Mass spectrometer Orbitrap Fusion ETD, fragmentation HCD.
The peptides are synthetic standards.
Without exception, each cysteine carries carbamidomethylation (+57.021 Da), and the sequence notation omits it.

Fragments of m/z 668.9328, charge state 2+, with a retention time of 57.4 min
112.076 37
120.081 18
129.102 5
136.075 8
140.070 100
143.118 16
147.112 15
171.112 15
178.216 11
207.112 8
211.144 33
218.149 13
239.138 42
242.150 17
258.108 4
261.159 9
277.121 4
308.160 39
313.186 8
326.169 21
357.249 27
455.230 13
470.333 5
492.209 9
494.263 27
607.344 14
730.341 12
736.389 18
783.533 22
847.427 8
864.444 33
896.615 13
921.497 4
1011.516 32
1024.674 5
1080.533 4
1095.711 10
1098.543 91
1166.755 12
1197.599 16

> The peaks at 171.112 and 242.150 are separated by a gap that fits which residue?
The interval measures 71.038 and matches alanine (A), residue mass 71.037.

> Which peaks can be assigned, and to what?
y(1)	147.112
y(3)	357.249
y(4)	470.333
y(7)	783.533
y(8)	896.615
y(9)	1024.674
y(10)	1095.711
y(11)	1166.755
b(2)	171.112
b(3)	242.150
b(4)	313.186
y(1)-H2O	129.102
a(2)	143.118

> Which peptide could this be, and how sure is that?
AVAAQILSLLPLK [0.99]

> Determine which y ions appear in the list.
y1, y3, y4, y7, y8, y9, y10 and y11.

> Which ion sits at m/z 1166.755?
That peak, m/z 1166.755, is y(11): the last 11 residues (AAQILSLLPLK), charge 1+.